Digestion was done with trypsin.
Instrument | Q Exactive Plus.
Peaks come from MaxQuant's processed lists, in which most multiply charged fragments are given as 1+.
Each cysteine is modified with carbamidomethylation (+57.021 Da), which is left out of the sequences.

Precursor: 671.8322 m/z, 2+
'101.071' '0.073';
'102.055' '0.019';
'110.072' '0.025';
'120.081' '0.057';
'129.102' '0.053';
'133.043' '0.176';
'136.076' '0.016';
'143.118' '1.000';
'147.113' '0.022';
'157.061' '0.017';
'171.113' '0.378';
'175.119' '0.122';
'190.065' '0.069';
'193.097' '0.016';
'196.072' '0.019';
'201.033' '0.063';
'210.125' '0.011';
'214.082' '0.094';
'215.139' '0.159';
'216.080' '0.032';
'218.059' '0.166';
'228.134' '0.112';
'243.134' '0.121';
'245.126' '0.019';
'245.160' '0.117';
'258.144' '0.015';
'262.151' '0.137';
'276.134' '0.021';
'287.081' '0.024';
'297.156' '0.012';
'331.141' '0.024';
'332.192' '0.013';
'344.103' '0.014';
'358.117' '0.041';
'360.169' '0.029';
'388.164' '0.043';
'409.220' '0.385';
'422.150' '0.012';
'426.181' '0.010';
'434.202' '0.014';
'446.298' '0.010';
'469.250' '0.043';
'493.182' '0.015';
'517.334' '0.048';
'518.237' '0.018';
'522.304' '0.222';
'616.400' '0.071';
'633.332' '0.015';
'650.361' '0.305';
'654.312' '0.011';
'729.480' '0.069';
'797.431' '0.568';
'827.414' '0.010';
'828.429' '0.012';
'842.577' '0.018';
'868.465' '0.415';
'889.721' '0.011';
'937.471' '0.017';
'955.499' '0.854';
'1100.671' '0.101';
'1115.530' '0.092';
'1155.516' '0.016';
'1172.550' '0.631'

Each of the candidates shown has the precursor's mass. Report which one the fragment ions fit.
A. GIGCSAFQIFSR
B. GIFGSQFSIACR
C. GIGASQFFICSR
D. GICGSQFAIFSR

A, sequence GIGCSAFQIFSR. b and y ions matched: 13 for A, 4 for B, 6 for C and 10 for D.

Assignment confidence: 0.99
Interpreted peaks: 143.118 = a2; 955.499 = y8; 1172.550 = y10; 797.431 = y6; 868.465 = y7; 409.220 = y3; 171.113 = b2; 650.361 = y5; 522.304 = y4; 133.043 = imm(C(cam)); 218.059 = internal GC; 262.151 = y2; 175.119 = y1; 228.134 = b3; 1115.530 = y9; 101.071 = imm(Q); 190.065 = internal GC-CO; 120.081 = imm(F); 388.164 = b4; 469.250 = y8-H2O++; 360.169 = a4; 331.141 = internal IGC; 276.134 = internal FQ; 245.126 = y2-NH3; 1155.516 = y10-NH3; 633.332 = y5-NH3; 434.202 = internal SAFQ; 210.125 = b3-H2O